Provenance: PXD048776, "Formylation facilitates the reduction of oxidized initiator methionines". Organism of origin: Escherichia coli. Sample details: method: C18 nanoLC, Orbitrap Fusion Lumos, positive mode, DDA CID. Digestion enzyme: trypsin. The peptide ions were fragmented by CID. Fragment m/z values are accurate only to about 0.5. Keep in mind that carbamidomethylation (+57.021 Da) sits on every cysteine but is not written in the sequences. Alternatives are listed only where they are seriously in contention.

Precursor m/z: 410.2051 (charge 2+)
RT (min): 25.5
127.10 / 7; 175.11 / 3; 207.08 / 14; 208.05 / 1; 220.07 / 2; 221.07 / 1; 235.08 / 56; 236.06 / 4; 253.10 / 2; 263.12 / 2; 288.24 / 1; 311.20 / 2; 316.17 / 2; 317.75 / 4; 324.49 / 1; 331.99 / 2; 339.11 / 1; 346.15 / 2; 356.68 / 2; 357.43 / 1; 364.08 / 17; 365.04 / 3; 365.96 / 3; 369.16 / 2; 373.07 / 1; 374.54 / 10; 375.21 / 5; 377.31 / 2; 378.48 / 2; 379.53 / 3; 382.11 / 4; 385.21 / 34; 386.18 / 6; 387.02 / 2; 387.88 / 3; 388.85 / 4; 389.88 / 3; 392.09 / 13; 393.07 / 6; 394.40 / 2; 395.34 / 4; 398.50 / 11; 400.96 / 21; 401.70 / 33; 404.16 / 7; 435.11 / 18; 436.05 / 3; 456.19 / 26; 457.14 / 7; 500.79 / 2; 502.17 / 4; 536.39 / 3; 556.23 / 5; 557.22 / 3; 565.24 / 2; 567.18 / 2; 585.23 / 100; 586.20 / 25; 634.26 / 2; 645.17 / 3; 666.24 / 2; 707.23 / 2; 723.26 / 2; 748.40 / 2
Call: AM[Dioxidation]EAPLR (0.90)
Mods: dioxidation on M2
Elemental formula: C33H58N10O12S
Monoisotopic mass: 818.3956 Da
Precursor mass error: +0.0 ppm
Intensity explained: 66%
Bond coverage: 5 of 6
Protein: Chaperonin GroEL (groEL, P0A6F7)
Organism: Escherichia coli
Identified fragments: y1 at 175.11, a2 at 207.08, b2 at 235.08, b3-H2O at 346.15, b3 at 364.08, b3 13C at 365.04, y6^2 at 374.54, y3 at 385.21, y3 13C at 386.18, p-H2O^2 at 400.96, b4 at 435.11, b4 13C at 436.05, y4 at 456.19, y4 13C at 457.14, y5 at 585.23, y5 13C at 586.20, b6 at 645.17